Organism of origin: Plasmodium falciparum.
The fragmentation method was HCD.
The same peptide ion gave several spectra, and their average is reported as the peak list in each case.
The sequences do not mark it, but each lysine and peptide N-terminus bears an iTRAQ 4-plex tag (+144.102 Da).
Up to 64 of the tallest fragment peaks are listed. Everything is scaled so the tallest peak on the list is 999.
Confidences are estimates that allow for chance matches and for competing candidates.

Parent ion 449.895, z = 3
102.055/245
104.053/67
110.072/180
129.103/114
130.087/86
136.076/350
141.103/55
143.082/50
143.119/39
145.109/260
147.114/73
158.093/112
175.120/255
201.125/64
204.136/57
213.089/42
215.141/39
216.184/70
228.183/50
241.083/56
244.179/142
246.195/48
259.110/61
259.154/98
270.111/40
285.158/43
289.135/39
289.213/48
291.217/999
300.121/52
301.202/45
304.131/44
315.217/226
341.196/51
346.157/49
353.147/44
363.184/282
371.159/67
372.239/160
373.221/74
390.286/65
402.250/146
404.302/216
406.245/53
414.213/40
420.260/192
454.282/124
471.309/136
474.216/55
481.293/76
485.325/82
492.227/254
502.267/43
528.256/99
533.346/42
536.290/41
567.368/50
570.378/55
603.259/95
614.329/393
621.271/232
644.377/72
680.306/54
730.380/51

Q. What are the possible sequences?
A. VAPSDIEEGMR, probability 99%

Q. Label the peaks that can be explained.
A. y(1) = 175.120, y(3) = 363.184, y(4) = 492.227, y(5) = 621.271, b(1) = 244.179, b(2) = 315.217, b(5) = 614.329, y(1)-17 = 158.093, y(2)-17 = 289.135, y(3)-17 = 346.157, y(4)-18 = 474.216, y(5)-18 = 603.259, b(4)-18 = 481.293, a(1) = 216.184, internal PSD = 300.121, internal APSD = 371.159, imm(E) = 102.055, imm(M) = 104.053, intact tag = 145.109

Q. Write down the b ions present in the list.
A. b1, b2 and b5.

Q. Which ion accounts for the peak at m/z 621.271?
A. What appears at m/z 621.271 is y(5), namely the last 5 residues (EEGMR), charge 1+.

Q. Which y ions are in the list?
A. y1, y3, y4 and y5.